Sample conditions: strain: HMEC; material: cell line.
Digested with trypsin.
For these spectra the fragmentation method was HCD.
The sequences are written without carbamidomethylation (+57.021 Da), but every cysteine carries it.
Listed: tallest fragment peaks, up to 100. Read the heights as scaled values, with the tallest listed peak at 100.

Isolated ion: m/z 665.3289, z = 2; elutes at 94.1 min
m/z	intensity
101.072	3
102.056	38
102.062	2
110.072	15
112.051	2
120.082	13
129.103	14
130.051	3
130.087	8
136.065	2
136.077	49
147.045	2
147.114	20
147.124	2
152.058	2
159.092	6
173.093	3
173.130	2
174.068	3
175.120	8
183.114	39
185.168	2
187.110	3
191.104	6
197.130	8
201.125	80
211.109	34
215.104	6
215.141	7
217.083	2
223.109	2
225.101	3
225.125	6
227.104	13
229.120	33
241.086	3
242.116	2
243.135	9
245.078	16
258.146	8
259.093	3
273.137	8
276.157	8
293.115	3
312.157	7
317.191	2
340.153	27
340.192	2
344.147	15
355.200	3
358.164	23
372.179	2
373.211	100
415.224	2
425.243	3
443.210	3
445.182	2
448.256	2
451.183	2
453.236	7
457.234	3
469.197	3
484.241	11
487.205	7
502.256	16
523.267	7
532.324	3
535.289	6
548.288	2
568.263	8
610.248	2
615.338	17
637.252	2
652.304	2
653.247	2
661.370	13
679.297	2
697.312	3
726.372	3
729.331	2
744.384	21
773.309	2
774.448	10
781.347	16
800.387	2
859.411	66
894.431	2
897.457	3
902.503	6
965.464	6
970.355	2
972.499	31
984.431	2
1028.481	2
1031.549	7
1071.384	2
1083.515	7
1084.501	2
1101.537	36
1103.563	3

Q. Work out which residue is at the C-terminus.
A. Lysine, K.

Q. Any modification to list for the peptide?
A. Yes, as follows: deamidation on N5.

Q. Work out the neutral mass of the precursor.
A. Result 1328.643 Da; calc: (m/z − 1.00728) × 2.

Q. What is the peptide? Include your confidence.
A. EVELN(deam)ELEPEK
ID confidence: confident, 99%
Other possibilities: none close

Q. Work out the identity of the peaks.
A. y3 (373.211); a2 (201.125); y7 (859.411); a1 (102.056); y9 (1101.537); b2-H2O (211.109); b2 (229.120); y8 (972.499); b3-H2O (340.153); b3 (358.164); y6 (744.384); y1 (147.114); y5 (615.338); internal N(deam)E (245.078); y4 (502.256); y1-H2O (129.103); internal EP (227.104); y4-H2O (484.241); internal EL (243.135); y2-H2O (258.146); y1-NH3 (130.087); b5-H2O (568.263); y2 (276.157); internal ELN(deam)E (487.205); b4-H2O (453.236); internal EL-CO (215.141); internal EL-H2O (225.125); y6-H2O (726.372); b6-H2O (697.312); internal VELN(deam) (457.234); y3-H2O (355.200); internal ELE (372.179); internal N(deam)E-CO (217.083); internal LEP (340.192)